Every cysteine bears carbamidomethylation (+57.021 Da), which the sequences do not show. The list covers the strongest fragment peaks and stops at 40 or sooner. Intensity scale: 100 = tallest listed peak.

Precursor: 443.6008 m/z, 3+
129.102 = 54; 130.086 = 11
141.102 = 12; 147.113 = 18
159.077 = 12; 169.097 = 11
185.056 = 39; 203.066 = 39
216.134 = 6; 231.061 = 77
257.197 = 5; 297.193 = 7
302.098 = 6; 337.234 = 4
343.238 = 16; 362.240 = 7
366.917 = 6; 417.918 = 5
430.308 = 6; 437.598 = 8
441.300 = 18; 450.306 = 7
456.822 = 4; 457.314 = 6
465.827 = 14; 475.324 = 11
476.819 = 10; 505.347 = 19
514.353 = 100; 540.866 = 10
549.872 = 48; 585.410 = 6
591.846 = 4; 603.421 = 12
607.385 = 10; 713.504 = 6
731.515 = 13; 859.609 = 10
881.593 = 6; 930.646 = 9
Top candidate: DDAPAKKKLSKK (firm, 99%)
Theoretical neutral mass: 1327.7823 Da; Precursor error: -1.3 ppm; Backbone bonds with an ion: 10 of 11; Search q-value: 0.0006; Organism: Trichoplusia ni; Order not fixed by the main ion series: S10-K11
Peak annotations: 129.102 (y1-H2O) | 130.086 (y1-NH3) | 141.102 (internal AP-CO) | 147.113 (y1) | 169.097 (internal AP) | 203.066 (a2) | 216.134 (internal SK) | 231.061 (b2) | 257.197 (y2-H2O) | 297.193 (internal PAK) | 302.098 (b3) | 343.238 (y9+++) | 362.240 (y3) | 366.917 (y10+++) | 430.308 (y7++) | 437.598 (precursor-H2O+++) | 456.822 (y8-H2O++) | 457.314 (y4-H2O) | 465.827 (y8++) | 475.324 (y4) | 505.347 (y9-H2O++) | 514.353 (y9++) | 540.866 (y10-H2O++) | 549.872 (y10++) | 585.410 (y5-H2O) | 591.846 (b11++) | 603.421 (y5) | 607.385 (y11++) | 713.504 (y6-H2O) | 731.515 (y6) | 859.609 (y7) | 930.646 (y8)

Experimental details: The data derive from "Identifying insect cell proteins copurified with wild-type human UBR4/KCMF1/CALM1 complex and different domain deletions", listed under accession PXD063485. Sample: Trichoplusia ni. Enzymatic digestion was performed using Asp-N. The fragmentation method was HCD, and the measurements were made on Orbitrap Exploris 480.